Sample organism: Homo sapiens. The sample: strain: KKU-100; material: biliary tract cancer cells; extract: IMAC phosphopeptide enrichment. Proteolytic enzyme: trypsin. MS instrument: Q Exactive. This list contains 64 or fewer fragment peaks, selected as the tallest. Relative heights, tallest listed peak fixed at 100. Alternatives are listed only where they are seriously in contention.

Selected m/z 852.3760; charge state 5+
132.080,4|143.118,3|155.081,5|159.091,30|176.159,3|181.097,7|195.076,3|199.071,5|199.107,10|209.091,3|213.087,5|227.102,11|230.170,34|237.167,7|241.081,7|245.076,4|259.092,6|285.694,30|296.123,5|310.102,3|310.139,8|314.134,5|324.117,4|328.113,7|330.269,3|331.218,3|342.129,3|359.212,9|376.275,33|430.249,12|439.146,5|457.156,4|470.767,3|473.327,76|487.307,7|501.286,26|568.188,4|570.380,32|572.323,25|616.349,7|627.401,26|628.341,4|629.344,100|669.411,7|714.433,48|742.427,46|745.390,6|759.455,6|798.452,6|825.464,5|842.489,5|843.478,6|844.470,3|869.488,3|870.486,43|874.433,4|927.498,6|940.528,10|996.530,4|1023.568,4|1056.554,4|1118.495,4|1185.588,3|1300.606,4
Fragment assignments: 629.344 -> b5 | 473.327 -> y2 | 714.433 -> y5 | 742.427 -> b6 | 870.486 -> b7 | 230.170 -> cleaved tag | 376.275 -> y1 | 570.380 -> y3 | 285.694 -> y3 2+ | 159.091 -> imm. W | 501.286 -> b3 | 627.401 -> y4 | 572.323 -> b4 | 430.249 -> b2 | 227.102 -> PE internal | 940.528 -> y7 | 199.107 -> PE-CO internal | 359.212 -> b1 | 616.349 -> EEK(+229.16) internal | 241.081 -> EE-H2O internal | 487.307 -> EK(+229.16) internal | 237.167 -> y2 2+ | 745.390 -> EEEK(+229.16) internal | 843.478 -> y6 | 259.092 -> EE internal | 314.134 -> PES internal | 842.489 -> a7 | 296.123 -> PES-H2O internal | 155.081 -> GP internal | 825.464 -> y6-H2O | 1023.568 -> y8-H3PO4 | 245.076 -> ED internal | 209.091 -> PE-H2O internal | 331.218 -> a1 | 470.767 -> y7 2+ | 869.488 -> y12-H3PO4 2+
Possible identities:
1. (+229.16)-EAAAGIQWS(+79.97)EEET(+79.97)EDEEEEK(+229.16)EVT(+79.97)PESGPPK(+229.16) (confidence 85%)
Elemental formula: C164[13C]12H275N37[15N]3O75P3 | Theoretical neutral mass: 4256.8461 Da | Backbone bonds with an ion: 14 of 29 | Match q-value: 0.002 | Taxon: Homo sapiens | Measured neutral mass: 4256.844 Da | Residues whose order the peaks leave open: W8-T23